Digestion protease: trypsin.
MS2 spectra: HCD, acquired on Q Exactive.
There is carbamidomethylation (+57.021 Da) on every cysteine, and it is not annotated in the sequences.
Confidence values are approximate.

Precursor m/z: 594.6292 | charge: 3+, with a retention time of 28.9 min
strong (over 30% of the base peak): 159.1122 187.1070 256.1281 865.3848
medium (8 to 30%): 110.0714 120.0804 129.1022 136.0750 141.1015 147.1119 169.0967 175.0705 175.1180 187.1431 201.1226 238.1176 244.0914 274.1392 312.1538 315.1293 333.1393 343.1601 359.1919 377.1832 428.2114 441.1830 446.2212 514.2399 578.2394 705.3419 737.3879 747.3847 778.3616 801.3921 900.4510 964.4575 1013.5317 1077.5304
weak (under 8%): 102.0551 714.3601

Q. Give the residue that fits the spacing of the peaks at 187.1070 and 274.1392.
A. Measured gap 87.0322 versus residue mass 87.0320: a match to serine (S).

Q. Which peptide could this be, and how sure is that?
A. VSSVSSSALVSSLHM[+15.9949]M[+15.9949]K
Chance of being right: 99%
Competing matches: none

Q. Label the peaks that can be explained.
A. H immonium = 110.0714 | y1-H2O = 129.1022 | y1 = 147.1119 | a2 = 159.1122 | b2-H2O = 169.0967 | SS internal = 175.0705 | b2 = 187.1070 | SL internal = 201.1226 | b3-H2O = 256.1281 | b3 = 274.1392 | SSSA internal = 333.1393 | SSAL internal = 359.1919 | y3-CH4SO = 377.1832 | y3 = 441.1830 | y4-CH4SO = 514.2399 | y4 = 578.2394 | b8 = 705.3419 | y6-CH4SO = 714.3601 | y6 = 778.3616 | y7-CH4SO = 801.3921 | y7 = 865.3848 | y8 = 964.4575 | y9 = 1077.5304